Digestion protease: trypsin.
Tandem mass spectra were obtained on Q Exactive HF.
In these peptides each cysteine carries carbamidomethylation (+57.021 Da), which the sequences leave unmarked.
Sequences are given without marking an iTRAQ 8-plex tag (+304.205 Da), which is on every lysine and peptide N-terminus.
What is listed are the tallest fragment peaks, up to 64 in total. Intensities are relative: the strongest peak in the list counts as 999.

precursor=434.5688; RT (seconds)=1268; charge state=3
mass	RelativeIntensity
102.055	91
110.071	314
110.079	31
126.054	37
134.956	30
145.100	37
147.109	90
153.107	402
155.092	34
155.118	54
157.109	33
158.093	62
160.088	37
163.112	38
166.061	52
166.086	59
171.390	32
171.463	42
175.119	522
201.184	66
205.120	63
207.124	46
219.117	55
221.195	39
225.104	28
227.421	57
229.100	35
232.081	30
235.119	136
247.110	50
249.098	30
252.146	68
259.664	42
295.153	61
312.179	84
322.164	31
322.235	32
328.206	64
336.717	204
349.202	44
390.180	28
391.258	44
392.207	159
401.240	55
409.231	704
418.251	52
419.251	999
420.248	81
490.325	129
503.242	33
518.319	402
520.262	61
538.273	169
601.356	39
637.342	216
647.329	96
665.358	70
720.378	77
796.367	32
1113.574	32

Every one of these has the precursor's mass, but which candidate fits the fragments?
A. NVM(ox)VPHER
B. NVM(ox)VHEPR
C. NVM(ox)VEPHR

C, which is NVM(ox)VEPHR. Matched b and y ions: 6 for A, 6 for B and 9 for C.

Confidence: 0.99
Assignments: imm E (102.055), imm H (110.071), y1-H2O (157.109), y1-NH3 (158.093), y1 (175.119), y3++ (205.120), int PH-CO (207.124), int VM(ox)-CO (219.117), int PH (235.119), int VM(ox) (247.110), y2-NH3 (295.153), y2 (312.179), a1 (391.258), y3-NH3 (392.207), y3 (409.231), b1 (419.251), a2 (490.325), b2 (518.319), y4-H2O (520.262), y4 (538.273), b3-CH4SO (601.356), y5 (637.342), b3 (665.358), y6-CH4SO (720.378)